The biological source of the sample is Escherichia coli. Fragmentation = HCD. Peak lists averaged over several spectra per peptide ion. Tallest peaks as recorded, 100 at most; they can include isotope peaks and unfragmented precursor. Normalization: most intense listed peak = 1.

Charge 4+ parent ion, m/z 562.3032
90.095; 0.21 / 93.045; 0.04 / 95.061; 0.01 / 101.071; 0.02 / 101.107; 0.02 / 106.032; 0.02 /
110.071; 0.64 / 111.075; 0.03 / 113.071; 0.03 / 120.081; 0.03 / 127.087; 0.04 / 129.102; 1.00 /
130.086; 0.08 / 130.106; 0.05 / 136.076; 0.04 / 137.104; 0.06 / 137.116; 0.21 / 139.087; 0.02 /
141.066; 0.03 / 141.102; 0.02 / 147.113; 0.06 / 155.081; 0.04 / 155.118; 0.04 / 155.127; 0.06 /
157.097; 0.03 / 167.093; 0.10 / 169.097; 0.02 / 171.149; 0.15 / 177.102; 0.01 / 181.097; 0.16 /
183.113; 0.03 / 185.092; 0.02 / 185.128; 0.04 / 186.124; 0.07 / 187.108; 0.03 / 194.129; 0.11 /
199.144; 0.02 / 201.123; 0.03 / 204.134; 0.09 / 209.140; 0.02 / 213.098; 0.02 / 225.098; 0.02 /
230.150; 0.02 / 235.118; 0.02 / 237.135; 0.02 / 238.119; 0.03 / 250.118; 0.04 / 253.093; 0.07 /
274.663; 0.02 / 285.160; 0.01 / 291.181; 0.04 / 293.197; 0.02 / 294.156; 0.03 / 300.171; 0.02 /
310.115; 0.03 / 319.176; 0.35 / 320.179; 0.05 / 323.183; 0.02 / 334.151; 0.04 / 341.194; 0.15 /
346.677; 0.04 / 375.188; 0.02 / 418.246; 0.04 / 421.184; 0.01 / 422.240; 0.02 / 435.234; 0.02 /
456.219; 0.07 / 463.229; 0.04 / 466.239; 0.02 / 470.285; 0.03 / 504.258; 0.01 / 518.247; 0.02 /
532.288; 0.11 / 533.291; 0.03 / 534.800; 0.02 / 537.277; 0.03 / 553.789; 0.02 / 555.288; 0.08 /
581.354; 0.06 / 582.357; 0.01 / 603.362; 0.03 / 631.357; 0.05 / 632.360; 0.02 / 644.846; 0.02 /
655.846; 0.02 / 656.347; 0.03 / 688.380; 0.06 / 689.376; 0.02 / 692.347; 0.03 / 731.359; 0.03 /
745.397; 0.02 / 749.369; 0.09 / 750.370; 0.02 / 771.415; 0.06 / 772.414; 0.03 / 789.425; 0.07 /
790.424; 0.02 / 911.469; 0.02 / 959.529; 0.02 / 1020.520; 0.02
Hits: {"FER(+10)TK(+8)PHVNVGTIGHVDHGK": "90%"}
Mods: a heavy SILAC label on R3 and a heavy SILAC label on K5 | Monoisotopic mass: 2245.1835 Da | Stretches of unproven order: F1-V10, G11-I13
Assigned peaks: 101.107 = immonium K, 110.071 = immonium H, 111.075 = immonium H isotope, 120.081 = immonium F, 129.102 = y1-H2O, 130.086 = y1-NH3, 130.106 = y1-H2O isotope, 147.113 = y1, 186.124 = y2-H2O, 187.108 = y2-NH3, 204.134 = y2, 294.156 = internal-GHV, 310.115 = internal-DHG, 323.183 = y3-H2O, 341.194 = y3, 346.677 = y6++, 375.188 = y7++, 456.219 = y4, 537.277 = y5-H2O, 555.288 = y5, 692.347 = y6, 731.359 = y7-H2O, 749.369 = y7, 750.370 = y7 isotope, 1020.520 = y10